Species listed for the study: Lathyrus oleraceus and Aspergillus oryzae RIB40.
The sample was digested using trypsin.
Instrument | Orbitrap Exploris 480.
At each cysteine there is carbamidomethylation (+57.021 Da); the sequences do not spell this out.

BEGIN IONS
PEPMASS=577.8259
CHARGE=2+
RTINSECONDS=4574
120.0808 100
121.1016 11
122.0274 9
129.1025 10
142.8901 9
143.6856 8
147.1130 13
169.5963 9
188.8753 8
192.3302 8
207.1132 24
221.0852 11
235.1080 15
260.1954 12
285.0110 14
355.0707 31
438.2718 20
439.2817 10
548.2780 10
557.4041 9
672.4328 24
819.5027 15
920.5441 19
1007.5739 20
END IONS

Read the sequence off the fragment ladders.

The precursor's neutral mass is 1153.637 Da, given m/z 577.8259 and charge 2+.

From a start of water plus a proton (19.018), the y ions read from the C-terminal end:
y1 147.1130: +128.0952 = K
y2 260.1954: +113.0824 = L/I
y(n) 557.4041: +297.2087 = a gap, not read here
y(n) 672.4328: +115.0287 = D
y(n) 819.5027: +147.0699 = F
y(n) 920.5441: +101.0414 = T
y(n) 1007.5739: +87.0298 = S
Last y ion to MH+: 147.07 = F

These steps get as far as FSTFD[297.2087 Da]LK, leaving the gaps open. Any L could be I.

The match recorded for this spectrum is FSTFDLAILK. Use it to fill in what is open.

Gap 297.2087 -> LAI (297.205)
Whole peptide: calculated 1153.638 Da, measured 1153.637.

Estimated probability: 0.99
Interpreted peaks: imm F at 120.0808, y1-H2O at 129.1025, y1 at 147.1130, a2 at 207.1132, b2 at 235.1080, y2 at 260.1954, y5 at 557.4041, y6 at 672.4328, y7 at 819.5027, y8 at 920.5441, y9 at 1007.5739